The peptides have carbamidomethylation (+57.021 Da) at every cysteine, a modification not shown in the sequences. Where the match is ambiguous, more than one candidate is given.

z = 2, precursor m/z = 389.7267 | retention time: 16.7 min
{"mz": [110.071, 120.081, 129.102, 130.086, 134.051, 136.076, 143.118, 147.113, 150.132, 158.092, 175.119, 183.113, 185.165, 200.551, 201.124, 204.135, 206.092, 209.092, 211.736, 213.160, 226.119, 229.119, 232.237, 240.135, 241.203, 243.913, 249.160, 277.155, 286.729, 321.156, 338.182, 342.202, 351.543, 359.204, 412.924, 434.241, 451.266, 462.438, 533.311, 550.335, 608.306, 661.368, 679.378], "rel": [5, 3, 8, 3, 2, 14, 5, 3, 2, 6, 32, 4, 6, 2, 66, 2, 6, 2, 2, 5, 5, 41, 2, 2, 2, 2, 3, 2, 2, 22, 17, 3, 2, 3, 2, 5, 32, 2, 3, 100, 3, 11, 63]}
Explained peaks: 147.113: y1 +K, 204.135: y2 +G, 550.335: y5 +AFK, 679.378: y6 +E, 229.119: b2 +VE, 129.102: y1-H2O, 130.086: y1-NH3, 533.311: y5-NH3, 661.368: y6-H2O, 201.124: a2, 120.081: Imm-F
Sequence: VEAFKGK, probability 80%; alternatively something else, probability 20%
Measured neutral mass: 777.439 Da

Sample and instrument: Enzyme: trypsin. Instrument for these spectra: Q Exactive.